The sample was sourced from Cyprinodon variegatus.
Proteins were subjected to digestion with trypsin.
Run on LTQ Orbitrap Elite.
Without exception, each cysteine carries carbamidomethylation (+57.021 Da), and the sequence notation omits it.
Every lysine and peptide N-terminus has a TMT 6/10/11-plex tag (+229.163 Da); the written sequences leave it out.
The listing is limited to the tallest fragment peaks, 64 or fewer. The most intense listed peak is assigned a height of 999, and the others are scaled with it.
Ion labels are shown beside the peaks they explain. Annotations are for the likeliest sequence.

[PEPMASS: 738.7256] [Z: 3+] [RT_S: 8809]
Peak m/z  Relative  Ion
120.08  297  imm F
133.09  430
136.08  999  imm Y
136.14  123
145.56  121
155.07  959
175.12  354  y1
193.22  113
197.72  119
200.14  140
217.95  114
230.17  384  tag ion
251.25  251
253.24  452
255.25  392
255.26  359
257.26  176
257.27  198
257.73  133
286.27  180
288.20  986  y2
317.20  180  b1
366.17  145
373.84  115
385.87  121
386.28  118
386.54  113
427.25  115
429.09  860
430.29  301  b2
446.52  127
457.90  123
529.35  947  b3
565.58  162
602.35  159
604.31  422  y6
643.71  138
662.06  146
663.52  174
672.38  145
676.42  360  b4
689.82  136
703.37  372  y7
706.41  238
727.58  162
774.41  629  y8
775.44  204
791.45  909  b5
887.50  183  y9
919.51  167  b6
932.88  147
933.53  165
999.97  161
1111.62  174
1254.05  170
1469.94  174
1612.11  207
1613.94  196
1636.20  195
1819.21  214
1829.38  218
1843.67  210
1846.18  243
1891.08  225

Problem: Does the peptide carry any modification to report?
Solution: No reportable modification.

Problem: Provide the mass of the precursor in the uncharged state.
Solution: 2213.155 Da; that is (m/z − 1.00728) times 3.

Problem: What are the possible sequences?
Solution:
#1 SLVFDQSGTYLAVGGSDIR | near certain